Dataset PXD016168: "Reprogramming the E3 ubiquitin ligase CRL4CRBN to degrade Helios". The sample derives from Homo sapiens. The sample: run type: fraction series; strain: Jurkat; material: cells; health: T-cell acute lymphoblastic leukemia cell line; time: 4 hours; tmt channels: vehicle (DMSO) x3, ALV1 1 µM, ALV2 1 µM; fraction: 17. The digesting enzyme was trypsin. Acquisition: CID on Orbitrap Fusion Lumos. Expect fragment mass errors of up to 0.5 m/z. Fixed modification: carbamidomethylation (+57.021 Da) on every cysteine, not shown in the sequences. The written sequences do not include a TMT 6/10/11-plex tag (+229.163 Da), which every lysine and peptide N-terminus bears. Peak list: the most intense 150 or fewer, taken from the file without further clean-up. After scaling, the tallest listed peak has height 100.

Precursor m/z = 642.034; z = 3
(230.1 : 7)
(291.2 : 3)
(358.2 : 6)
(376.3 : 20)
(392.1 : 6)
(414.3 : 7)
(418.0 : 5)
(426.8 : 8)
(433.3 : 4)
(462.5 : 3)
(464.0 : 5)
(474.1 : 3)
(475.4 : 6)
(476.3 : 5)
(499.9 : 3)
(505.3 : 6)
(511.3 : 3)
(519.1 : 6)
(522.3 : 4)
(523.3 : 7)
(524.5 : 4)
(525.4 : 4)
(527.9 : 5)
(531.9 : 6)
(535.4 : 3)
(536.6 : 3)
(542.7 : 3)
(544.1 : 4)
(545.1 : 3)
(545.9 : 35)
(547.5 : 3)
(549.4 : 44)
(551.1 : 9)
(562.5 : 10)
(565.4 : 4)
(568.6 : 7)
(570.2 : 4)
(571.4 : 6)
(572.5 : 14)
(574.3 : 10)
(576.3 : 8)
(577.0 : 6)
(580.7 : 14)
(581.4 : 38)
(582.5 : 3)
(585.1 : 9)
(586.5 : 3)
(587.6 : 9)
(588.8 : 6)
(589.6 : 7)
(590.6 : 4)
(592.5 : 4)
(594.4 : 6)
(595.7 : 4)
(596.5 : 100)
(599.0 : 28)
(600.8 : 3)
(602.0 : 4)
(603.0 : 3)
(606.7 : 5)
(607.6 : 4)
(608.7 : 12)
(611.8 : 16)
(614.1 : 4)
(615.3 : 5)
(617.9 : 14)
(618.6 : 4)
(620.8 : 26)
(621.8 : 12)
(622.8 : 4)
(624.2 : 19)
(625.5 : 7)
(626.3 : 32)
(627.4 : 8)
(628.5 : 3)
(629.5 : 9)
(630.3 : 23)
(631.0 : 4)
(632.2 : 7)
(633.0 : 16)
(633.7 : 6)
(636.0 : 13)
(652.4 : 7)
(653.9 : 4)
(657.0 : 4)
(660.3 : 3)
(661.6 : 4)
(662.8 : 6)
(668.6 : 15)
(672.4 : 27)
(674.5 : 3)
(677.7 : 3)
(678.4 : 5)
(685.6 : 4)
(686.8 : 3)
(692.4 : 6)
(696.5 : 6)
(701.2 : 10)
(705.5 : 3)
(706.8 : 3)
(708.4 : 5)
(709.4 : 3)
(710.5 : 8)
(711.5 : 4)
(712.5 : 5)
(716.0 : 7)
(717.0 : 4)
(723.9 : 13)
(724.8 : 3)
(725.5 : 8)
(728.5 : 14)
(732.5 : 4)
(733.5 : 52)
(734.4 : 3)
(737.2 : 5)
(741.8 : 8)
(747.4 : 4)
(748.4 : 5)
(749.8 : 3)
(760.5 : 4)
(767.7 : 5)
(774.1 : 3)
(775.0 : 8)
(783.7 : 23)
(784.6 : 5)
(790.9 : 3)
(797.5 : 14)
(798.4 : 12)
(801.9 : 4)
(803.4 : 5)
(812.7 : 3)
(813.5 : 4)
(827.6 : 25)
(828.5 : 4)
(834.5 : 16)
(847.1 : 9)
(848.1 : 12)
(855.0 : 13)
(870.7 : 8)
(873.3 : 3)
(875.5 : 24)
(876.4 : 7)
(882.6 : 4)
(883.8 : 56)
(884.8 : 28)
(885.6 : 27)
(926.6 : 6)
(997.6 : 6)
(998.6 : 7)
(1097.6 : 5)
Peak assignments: y5 (581.4); y6 (728.5); y7 (827.6); y8 (926.6); b5 (696.5); b6 (783.7); b8 (998.6); b9 (1097.6); b9^2+ (549.4); b10^2+ (599.0); b11^2+ (672.4); b15^2+ (875.5); y6-H2O (710.5); y5 isotope (582.5); b6 isotope (784.6); y7 isotope (828.5)
Top candidate: LGPQASSQVVM[Oxidation]PPLVR
Conf.: probable
Alternatives: none close
Mods: oxidation on M11; Chemical formula: C82[13C]4H147N22[15N]O24S; Intensity explained: 19%; Backbone bonds with an ion: 7 of 15; Organism: Homo sapiens